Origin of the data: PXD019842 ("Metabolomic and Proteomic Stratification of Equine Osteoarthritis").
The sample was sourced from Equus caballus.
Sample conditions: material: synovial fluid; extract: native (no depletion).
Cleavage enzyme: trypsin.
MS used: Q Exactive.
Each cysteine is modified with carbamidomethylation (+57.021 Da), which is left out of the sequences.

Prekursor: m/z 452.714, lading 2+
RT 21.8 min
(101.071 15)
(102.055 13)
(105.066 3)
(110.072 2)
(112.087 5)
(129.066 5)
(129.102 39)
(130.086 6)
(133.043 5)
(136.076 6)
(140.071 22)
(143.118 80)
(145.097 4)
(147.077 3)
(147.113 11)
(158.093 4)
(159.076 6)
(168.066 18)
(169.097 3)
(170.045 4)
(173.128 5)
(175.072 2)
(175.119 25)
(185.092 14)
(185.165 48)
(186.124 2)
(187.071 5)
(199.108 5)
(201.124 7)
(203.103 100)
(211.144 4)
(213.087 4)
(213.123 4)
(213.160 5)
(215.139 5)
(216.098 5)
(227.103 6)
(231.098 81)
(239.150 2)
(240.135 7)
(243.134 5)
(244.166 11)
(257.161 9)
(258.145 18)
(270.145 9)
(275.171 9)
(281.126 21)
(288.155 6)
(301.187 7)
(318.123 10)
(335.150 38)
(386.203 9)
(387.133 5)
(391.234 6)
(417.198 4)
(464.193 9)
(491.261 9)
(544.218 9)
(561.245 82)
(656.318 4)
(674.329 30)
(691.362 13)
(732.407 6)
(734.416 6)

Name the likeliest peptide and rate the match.
TELPECR (99%)

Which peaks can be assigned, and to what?
203.10 = a2 | 561.25 = y4 | 231.10 = b2 | 335.15 = y2 | 674.33 = y5 | 175.12 = y1 | 281.13 = y4^2 | 102.06 = imm. E | 318.12 = y2-17 | 544.22 = y4-17 | 464.19 = y3 | 227.10 = int PE | 387.13 = int PEC | 215.14 = int EL-28 | 112.09 = imm. R-17 | 133.04 = imm. C(cam) | 243.13 = int EL | 199.11 = int PE-28 | 211.14 = int LP | 158.09 = y1-17 | 656.32 = y5-18 | 213.09 = b2-18

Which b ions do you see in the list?
b2.

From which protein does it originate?
Beta-2-glycoprotein 1 (APOH, F6Z041), residues 195 to 201.

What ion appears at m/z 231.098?
The identity of the m/z 231.098 peak is b2: the first 2 residues (TE), charge 1+.

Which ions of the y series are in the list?
y1, y2, y3, y4 and y5.